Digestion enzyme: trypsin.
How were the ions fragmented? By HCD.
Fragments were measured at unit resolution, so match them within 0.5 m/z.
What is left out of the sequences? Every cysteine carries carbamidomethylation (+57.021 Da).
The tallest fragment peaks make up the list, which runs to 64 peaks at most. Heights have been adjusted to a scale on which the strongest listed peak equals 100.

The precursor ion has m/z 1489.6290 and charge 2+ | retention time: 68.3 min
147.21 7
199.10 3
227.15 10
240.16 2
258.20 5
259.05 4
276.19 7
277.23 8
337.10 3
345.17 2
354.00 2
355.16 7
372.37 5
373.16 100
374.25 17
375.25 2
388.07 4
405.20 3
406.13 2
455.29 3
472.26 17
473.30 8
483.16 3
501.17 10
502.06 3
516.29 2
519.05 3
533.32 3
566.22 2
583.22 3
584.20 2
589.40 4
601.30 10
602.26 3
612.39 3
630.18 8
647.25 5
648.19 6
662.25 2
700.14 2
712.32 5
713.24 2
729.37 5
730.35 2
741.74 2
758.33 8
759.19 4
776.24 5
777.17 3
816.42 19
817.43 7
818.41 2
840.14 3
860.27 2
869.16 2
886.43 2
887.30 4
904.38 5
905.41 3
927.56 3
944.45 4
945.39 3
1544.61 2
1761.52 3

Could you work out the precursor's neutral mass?
The neutral mass is 2977.243 Da, from (m/z − 1.00728) × 2.

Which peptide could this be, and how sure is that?
ELEM(ox)EQQNEASEENNDQQSQEVPEK [almost certain]

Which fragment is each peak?
147.21 → y1
258.20 → y2-H2O
276.19 → y2
373.16 → y3
374.25 → y3 isotope
455.29 → y4-NH3
472.26 → y4
501.17 → b4-H2O
502.06 → b4-H2O isotope
583.22 → y5-H2O
601.30 → y5
602.26 → y5 isotope
630.18 → b5-H2O
648.19 → b5
712.32 → y6-NH3
713.24 → y6-NH3 isotope
729.37 → y6
730.35 → y6 isotope
758.33 → b6-H2O
776.24 → b6
777.17 → b6 isotope
816.42 → y7
817.43 → y7 isotope
886.43 → b7-H2O
887.30 → b7-NH3
904.38 → b7
905.41 → b7 isotope
944.45 → y8
1544.61 → y13

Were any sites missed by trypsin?
Zero.

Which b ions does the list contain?
b5, b6 and b7.

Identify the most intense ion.
m/z 373.16 is due to y3, that is, the last 3 residues (PEK), charge 1+.

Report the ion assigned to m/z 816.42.
What appears at m/z 816.42 is y7, namely the last 7 residues (SQEVPEK), charge 1+.